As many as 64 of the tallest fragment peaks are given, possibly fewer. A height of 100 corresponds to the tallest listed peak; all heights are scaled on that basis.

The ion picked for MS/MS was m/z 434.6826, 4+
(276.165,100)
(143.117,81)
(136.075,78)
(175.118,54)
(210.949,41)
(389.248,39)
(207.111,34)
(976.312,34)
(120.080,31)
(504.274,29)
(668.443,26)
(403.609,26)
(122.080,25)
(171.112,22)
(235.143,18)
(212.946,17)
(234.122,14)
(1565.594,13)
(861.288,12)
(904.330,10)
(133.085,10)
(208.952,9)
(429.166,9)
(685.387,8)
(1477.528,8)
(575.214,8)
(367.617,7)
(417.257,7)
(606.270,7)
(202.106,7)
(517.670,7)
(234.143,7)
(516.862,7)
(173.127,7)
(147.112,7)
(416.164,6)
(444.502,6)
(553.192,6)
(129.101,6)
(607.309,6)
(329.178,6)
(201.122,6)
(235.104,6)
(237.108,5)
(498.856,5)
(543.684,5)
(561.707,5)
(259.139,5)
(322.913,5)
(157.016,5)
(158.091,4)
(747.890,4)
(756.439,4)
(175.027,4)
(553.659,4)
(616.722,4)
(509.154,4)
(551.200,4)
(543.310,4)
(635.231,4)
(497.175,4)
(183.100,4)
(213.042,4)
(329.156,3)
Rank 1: GLAYDTSDDQQDITR with a calcium ion in place of two protons (+37.947 Da); the site is not settled
How sure: 90%
Measured neutral mass: 1734.701 Da
Peak assignments: y2 276.165; a2 143.117; Imm-Y 136.075; y1 175.118; y3 389.248; internal-AY-CO 207.111; b9 976.312; y4 504.274; b2 171.112; y13 1565.594; b8 861.288; y12-NH3 1477.528; internal-AY 235.104; y2-NH3 259.139; y1-NH3 158.091

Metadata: Origin (species): Arabidopsis thaliana. Co-immunoprecipitation with anti-YFP beads coupled to shotgun proteomics was used to identify proteins bound to the plastid protein MKIP1 in Arabidopsis lines expressing MKIP1-YFP, with untransformed wild-type (Col-0) plants as controls. Three independent experiments with multiple replicate plants were analysed separately. Experimental condition: strain: Col-0; extract: anti-YFP co-immunoprecipitate. The sample was digested using trypsin. What were the spectra measured on? Q Exactive. Fragments with a clear isotope pattern were recalculated as singly charged ions.